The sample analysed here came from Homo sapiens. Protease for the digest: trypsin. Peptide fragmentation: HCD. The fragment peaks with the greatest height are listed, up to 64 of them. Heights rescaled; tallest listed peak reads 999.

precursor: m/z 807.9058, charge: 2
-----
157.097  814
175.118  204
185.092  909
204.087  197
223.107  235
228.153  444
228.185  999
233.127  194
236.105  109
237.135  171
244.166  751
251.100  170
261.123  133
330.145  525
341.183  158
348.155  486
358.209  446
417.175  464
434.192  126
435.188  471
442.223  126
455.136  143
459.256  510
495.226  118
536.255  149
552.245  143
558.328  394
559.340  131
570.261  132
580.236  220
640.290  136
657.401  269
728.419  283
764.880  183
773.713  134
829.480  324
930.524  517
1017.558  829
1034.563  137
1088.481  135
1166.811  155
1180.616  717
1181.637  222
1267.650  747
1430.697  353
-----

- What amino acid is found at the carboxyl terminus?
  That is lysine (K).

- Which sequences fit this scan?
  SPYSYSTTAVVTNPK
ID confidence: 0.99
Other possibilities: none

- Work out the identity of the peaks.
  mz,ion
157.10,a2
185.09,b2
223.11,YS-CO internal
233.13,PY-CO internal
244.17,y2
251.10,YS internal
261.12,PY internal
330.15,b3-H2O
341.18,y3-NH3
348.16,b3
358.21,y3
417.18,b4-H2O
435.19,b4
442.22,y4-NH3
459.26,y4
558.33,y5
580.24,b5-H2O
657.40,y6
728.42,y7
829.48,y8
930.52,y9
1017.56,y10
1180.62,y11
1267.65,y12
1430.70,y13

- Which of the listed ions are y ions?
  y2, y3, y4, y5, y6, y7, y8, y9, y10, y11, y12 and y13.

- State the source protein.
  Transthyretin (TTR, P02766), residues 132 to 146.

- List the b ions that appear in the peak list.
  b2, b3 and b4.

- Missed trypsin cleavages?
  No.